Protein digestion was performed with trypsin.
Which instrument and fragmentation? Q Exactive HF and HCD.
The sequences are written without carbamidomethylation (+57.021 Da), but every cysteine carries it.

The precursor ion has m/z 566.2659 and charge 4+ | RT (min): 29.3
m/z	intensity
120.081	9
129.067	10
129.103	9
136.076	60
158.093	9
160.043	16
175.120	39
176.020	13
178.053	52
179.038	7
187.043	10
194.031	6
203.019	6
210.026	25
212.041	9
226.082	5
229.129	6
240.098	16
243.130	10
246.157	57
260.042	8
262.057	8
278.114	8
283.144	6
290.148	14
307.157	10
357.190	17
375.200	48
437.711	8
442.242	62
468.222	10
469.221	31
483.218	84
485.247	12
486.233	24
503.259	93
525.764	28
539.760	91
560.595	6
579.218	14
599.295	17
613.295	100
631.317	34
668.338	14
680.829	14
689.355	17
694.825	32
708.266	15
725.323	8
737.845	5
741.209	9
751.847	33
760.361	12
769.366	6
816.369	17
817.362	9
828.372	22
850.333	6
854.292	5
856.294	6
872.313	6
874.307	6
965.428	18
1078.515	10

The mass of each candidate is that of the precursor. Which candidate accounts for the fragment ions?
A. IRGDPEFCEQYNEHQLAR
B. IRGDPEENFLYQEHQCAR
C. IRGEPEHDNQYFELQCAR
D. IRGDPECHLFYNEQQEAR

Choose D, IRGDPECHLFYNEQQEAR.

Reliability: firm, 99%
Labelled peaks:
| m/z | ion |
|---|---|
| 175.120 | y1 |
| 246.157 | y2 |
| 375.200 | y3 |
| 503.259 | y4 |
| 631.317 | y5 |
| 760.361 | y6 |
| 442.242 | b4 |
| 668.338 | b6 |
| 828.372 | b7 |
| 965.428 | b8 |
| 483.218 | b8^2 |
| 1078.515 | b9 |
| 539.760 | b9^2 |
| 613.295 | b10^2 |
| 694.825 | b11^2 |
| 751.847 | b12^2 |
| 816.369 | b13^2 |
| 158.093 | y1-17 |
| 229.129 | y2-17 |
| 357.190 | y3-18 |
| 485.247 | y4-18 |
| 486.233 | y4-17 |
| 243.130 | y4-18^2 |
| 307.157 | y5-18^2 |
| 278.114 | internal YN |
| 120.081 | F immonium |
| 136.076 | Y immonium |